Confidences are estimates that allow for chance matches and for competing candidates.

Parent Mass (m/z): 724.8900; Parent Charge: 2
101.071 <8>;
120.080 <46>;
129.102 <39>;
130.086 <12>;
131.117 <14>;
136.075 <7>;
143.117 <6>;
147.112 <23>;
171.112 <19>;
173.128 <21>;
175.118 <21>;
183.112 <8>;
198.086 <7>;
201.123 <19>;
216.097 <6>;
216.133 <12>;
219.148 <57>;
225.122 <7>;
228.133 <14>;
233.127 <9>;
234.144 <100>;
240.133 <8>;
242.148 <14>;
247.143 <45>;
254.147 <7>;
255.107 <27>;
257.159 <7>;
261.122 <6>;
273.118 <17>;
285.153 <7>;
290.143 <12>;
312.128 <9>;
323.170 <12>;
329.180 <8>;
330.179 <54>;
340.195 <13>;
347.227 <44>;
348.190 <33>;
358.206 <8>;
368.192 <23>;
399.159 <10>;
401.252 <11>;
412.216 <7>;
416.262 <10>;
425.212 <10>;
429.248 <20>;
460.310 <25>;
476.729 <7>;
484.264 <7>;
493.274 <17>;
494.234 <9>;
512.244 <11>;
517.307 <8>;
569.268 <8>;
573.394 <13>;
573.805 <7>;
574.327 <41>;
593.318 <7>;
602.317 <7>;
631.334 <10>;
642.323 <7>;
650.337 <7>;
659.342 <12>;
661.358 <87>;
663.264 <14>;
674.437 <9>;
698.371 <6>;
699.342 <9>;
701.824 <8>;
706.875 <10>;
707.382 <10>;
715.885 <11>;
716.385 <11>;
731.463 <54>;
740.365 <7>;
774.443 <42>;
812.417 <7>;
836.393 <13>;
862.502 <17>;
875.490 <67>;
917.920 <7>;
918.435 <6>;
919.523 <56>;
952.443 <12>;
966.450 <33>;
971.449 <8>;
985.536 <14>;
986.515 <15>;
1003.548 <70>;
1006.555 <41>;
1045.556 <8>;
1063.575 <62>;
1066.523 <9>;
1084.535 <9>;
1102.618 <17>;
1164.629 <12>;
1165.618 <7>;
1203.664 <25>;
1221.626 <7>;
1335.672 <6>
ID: LGGGTGSGMGTLLLSK
ID confidence: 50%
Competing matches: LGGGTGSGMGTLLISK (confidence 50%)
The I/L forms fit the peaks equally well.
Observed mass: 1447.765 Da
Labelled peaks for the leading candidate: y1-H2O (129.102); y1-NH3 (130.086); a2 (143.117); y1 (147.112); b2 (171.112); int. GGT-H2O (198.086); int. GGT (216.097); y2-H2O (216.133); b3 (228.133); y2 (234.144); a4 (257.159); int. GGGT (273.118); b4 (285.153); y3 (347.227); b5-H2O (368.192); b6-H2O (425.212); y4 (460.310); b7-H2O (512.244); b8-H2O (569.268); y5 (573.394); y12-H2O 2+ (573.805); y13-H2O 2+ (602.317); y15-H2O 2+ (659.342); y6 (674.437); precursor-H2O 2+ (715.885); precursor-H2O 2+ isotope (716.385); y7 (731.463); y8 (862.502); y9 (919.523); b12-H2O (971.449); y10 (1006.555); y11-H2O (1045.556); y11 (1063.575); b13-H2O (1084.535); y12 (1164.629)

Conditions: The sample was taken from Homo sapiens. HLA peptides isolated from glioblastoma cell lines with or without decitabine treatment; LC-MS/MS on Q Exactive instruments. Sample details: material: glioblastoma cell line cells. Ions fragmented via HCD.